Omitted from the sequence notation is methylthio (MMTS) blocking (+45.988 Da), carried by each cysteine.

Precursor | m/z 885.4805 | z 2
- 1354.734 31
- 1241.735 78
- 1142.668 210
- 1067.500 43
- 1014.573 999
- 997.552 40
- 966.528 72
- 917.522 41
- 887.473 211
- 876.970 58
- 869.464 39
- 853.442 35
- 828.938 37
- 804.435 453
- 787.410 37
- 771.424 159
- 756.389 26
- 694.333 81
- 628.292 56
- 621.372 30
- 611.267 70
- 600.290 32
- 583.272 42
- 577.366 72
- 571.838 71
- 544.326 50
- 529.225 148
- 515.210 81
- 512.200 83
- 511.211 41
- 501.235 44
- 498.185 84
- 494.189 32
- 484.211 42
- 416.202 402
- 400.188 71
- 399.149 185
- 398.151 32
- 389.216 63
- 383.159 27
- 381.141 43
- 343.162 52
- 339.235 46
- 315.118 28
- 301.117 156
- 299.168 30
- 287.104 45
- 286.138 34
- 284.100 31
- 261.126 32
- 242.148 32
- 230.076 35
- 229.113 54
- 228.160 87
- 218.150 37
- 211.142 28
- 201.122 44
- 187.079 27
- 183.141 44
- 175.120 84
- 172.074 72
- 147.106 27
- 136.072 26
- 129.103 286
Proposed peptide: IDNGEVKPIPYKPGSR (0.99)
Chemical formula: C79H128N22O24
Calculated mass: 1768.9472 Da
Precursor mass error: -0.4 ppm
Share of listed intensity explained: 57%
Backbone bonds with an ion: 10 of 15
Measured neutral mass: 1768.946 Da
Residues whose order the peaks leave open: G4-E5, P10-K12, P13-S15
Peak assignments:
- 1354.734 31 (b12)
- 1241.735 78 (y11)
- 1142.668 210 (y10)
- 1067.500 43 (?)
- 1014.573 999 (y9)
- 997.552 40 (y9-NH3)
- 966.528 72 (b9)
- 917.522 41 (y8)
- 887.473 211 (?)
- 876.970 58 (prec-NH3^2)
- 869.464 39 (?)
- 853.442 35 (b8)
- 828.938 37 (y15^2)
- 804.435 453 (y7)
- 787.410 37 (y7-NH3)
- 771.424 159 (y14^2)
- 756.389 26 (b7)
- 694.333 81 (?)
- 628.292 56 (b6)
- 621.372 30 (y11^2)
- 611.267 70 (b6-NH3)
- 600.290 32 (?)
- 583.272 42 (?)
- 577.366 72 (?)
- 571.838 71 (y10^2)
- 544.326 50 (?)
- 529.225 148 (b5)
- 515.210 81 (?)
- 512.200 83 (b5-NH3)
- 511.211 41 (b5-H2O)
- 501.235 44 (?)
- 498.185 84 (?)
- 494.189 32 (?)
- 484.211 42 (?)
- 416.202 402 (?)
- 400.188 71 (?)
- 399.149 185 (?)
- 398.151 32 (?)
- 389.216 63 (internal PYK)
- 383.159 27 (b4-NH3)
- 381.141 43 (?)
- 343.162 52 (b3)
- 339.235 46 (?)
- 315.118 28 (?)
- 301.117 156 (internal NGE)
- 299.168 30 (?)
- 287.104 45 (?)
- 286.138 34 (internal GEV)
- 284.100 31 (?)
- 261.126 32 (?)
- 242.148 32 (?)
- 230.076 35 (internal DN)
- 229.113 54 (?)
- 228.160 87 (?)
- 218.150 37 (?)
- 211.142 28 (internal PI)
- 201.122 44 (a2)
- 187.079 27 (?)
- 183.141 44 (?)
- 175.120 84 (y1)
- 172.074 72 (?)
- 147.106 27 (?)
- 136.072 26 (?)
- 129.103 286 (?)

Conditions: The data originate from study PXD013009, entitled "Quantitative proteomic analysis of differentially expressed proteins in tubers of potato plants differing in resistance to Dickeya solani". The analysed material came from Solanum tuberosum. Sample conditions: material: tuber tissue. Digest: trypsin. Acquisition was done on Q Exactive.